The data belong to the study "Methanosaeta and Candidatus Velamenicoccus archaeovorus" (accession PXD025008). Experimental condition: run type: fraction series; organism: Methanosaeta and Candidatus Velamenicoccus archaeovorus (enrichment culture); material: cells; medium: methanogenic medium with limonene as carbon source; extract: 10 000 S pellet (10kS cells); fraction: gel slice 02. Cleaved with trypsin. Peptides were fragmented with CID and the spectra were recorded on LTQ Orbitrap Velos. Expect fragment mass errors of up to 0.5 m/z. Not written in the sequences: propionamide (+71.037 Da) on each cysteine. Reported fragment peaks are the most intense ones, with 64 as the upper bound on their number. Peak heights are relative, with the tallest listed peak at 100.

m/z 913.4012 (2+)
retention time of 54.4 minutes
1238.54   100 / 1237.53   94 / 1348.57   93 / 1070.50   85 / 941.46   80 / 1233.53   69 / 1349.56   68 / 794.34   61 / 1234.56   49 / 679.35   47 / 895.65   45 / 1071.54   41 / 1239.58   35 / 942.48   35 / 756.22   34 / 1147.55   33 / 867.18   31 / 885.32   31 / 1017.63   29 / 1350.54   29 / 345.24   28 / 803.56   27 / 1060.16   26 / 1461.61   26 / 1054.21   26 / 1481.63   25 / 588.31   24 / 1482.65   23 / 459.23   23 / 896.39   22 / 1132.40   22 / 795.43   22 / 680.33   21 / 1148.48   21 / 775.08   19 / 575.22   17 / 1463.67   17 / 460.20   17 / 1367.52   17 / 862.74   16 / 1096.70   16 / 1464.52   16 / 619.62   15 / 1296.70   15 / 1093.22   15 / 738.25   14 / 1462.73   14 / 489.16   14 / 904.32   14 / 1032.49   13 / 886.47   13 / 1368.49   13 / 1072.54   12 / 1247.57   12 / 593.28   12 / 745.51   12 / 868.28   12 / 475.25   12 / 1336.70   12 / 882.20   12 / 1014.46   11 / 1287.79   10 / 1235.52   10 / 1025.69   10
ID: GYGSLDYEFDGYNPTK
Confidence in the match: very high
Mods: none
Calculated mass: 1824.7843 Da
Precursor error: +2.0 ppm
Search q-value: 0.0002
Observed mass: 1824.788 Da
Residues whose order the peaks leave open: G1-Y2, G11-Y12, P14-K16
What each peak is: y3 345.24, y4 459.23, b6-H2O 575.22, b6 593.28, y6 679.35, y6 M+1 680.33, b7-H2O 738.25, b7 756.22, y13++ 775.08, y7 794.34, y7 M+1 795.43, y14++ 803.56, b8 885.32, b8 M+1 886.47, precursor-H2O++ 904.32, y8 941.46, y8 M+1 942.48, b9-H2O 1014.46, b9 1032.49, y9 1070.50, y9 M+1 1071.54, b10 1147.55, b10 M+1 1148.48, y10 1233.53, y10 M+1 1234.56, y11 1348.57, y11 M+1 1349.56, b12 1367.52, b12 M+1 1368.49, y12 1461.61, y12 M+1 1462.73, b13-H2O 1463.67, b13 1481.63, b13 M+1 1482.65